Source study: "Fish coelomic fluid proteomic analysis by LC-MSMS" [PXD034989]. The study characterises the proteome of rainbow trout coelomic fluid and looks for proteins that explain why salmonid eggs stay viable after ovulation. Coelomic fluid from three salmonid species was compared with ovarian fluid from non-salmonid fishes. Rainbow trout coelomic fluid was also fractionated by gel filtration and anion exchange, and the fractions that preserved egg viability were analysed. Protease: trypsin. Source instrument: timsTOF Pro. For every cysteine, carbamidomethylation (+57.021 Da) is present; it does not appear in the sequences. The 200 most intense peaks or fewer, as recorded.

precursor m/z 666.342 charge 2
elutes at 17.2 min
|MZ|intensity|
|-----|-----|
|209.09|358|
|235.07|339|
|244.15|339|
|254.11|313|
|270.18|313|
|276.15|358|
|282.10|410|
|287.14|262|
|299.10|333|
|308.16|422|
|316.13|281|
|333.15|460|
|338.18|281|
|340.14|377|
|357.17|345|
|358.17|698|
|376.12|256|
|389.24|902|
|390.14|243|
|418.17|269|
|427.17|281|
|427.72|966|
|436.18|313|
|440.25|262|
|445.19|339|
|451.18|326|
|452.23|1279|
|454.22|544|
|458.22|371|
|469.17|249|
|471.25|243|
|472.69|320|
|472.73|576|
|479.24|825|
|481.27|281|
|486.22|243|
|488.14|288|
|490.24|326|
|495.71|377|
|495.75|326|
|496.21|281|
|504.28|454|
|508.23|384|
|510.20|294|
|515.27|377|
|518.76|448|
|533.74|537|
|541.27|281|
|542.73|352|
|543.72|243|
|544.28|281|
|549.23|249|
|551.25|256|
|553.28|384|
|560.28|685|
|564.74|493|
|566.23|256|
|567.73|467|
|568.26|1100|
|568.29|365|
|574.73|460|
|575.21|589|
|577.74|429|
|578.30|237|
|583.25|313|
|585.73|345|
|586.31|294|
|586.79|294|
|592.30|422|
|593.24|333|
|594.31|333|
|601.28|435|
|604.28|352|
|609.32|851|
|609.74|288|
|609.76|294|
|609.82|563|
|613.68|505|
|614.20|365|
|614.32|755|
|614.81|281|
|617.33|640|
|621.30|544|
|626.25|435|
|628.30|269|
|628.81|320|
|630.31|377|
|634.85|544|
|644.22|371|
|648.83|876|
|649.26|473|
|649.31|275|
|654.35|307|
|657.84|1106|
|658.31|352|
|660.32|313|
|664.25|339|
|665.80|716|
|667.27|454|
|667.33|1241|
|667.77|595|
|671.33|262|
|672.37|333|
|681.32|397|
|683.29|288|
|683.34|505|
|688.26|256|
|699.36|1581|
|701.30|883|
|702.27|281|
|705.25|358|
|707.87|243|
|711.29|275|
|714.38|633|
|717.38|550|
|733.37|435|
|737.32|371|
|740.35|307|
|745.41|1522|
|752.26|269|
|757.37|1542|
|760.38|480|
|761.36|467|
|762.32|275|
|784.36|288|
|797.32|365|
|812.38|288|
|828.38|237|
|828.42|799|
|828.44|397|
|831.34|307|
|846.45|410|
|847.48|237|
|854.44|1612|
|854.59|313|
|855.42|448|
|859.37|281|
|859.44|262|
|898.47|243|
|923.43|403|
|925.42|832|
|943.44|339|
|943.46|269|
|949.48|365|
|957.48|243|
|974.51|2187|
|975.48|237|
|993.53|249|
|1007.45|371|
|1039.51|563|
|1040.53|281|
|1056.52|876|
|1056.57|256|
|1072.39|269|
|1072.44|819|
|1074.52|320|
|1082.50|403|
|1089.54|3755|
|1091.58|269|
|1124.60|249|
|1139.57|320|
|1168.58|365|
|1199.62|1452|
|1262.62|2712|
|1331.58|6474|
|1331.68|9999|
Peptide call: NKDQTIQDLEK 0.99
Modifications: none | Elemental formula: C55H94N16O22 | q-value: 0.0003 | Protein match: Thyroxine-binding globulin (LOC109063184, A0A8C1XCG6) | Location: 267-277 | Precursor neutral mass: 1330.669 Da
Assignments: 1331.68 (p) | 1089.54 (y9) | 974.51 (y8) | 745.41 (y6) | 1199.62 (y10-H2O) | 657.84 (p-NH3^2) | 389.24 (y3) | 1056.52 (b9) | 609.32 (y10^2) | 925.42 (b8-H2O) | 479.24 (y8-NH3^2) | 828.42 (b7) | 614.32 (y5-H2O) | 358.17 (b3) | 609.82 (y10^2 iso1) | 1039.51 (b9-NH3) | 683.34 (b6-NH3) | 846.45 (y7) | 828.44 (y7-H2O) | 276.15 (y2) | 943.44 (b8) | 471.25 (internal-QTIQ) | 486.22 (b4) | 957.48 (y8-NH3)